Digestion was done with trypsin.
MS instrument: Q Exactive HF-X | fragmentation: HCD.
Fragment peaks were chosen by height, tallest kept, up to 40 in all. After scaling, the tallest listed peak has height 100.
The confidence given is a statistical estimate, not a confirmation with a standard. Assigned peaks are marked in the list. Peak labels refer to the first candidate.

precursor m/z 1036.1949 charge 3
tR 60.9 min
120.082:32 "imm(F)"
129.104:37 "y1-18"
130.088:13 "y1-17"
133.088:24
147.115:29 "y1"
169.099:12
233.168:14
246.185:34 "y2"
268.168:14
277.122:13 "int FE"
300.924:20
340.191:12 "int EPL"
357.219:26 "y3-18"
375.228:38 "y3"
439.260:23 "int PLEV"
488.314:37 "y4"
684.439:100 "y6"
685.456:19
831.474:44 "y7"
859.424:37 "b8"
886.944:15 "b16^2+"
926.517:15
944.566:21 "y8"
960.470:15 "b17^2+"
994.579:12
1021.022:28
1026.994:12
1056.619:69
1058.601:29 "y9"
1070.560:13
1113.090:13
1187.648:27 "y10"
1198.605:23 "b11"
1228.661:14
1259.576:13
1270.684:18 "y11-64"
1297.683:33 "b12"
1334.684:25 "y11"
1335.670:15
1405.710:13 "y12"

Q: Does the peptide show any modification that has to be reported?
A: Affirmative: oxidation on M17 and oxidation on M21.

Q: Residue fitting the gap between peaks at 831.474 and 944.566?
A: That is a gap of 113.092, so it matches leucine or isoleucine (L/I) (residue mass 113.084).

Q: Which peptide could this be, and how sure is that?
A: IKESTGNEPLEVFEQAM[Oxidation]ENIM[Oxidation]PVLEVK
How sure: 0.99
Alternatives: n/a